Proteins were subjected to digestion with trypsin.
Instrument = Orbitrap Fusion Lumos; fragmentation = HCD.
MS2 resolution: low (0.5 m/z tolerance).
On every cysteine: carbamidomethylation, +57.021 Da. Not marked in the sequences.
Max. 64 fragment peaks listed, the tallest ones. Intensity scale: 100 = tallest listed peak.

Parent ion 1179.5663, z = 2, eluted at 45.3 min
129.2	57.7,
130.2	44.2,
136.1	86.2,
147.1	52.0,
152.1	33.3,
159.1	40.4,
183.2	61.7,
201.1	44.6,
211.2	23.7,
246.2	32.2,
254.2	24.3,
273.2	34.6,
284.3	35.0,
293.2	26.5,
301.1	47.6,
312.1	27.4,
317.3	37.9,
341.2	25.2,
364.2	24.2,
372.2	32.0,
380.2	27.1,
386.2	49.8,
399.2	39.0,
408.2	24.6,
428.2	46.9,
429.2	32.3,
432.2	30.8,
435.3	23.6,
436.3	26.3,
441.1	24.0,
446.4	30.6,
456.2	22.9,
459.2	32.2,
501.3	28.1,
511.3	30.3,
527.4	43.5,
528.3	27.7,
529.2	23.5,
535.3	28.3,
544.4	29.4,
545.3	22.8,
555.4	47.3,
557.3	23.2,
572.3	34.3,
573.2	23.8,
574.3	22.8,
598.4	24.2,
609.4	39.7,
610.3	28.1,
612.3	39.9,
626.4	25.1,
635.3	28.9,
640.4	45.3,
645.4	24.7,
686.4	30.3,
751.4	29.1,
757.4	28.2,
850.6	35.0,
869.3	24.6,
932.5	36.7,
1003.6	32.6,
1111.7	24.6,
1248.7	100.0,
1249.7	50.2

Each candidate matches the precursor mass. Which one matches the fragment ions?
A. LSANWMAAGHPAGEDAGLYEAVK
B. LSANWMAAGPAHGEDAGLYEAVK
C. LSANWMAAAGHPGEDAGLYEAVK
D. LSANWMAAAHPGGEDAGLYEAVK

LSANWMAAAGHPGEDAGLYEAVK (C).

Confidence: 99%
Peak annotations: y12 1248.7, immonium Y 136.1, b2-H2O 183.2, y1-H2O 129.2, y1 147.1, y12 isotope 1249.7, b4 386.2, b2 201.1, immonium W 159.1, y5 609.4, y3 317.3, y8 850.6, b5 572.3, y2 246.2, y4 446.4, b6-NH3 686.4, a5 544.4, b7-NH3 or y15²⁺ 757.4, b3-H2O 254.2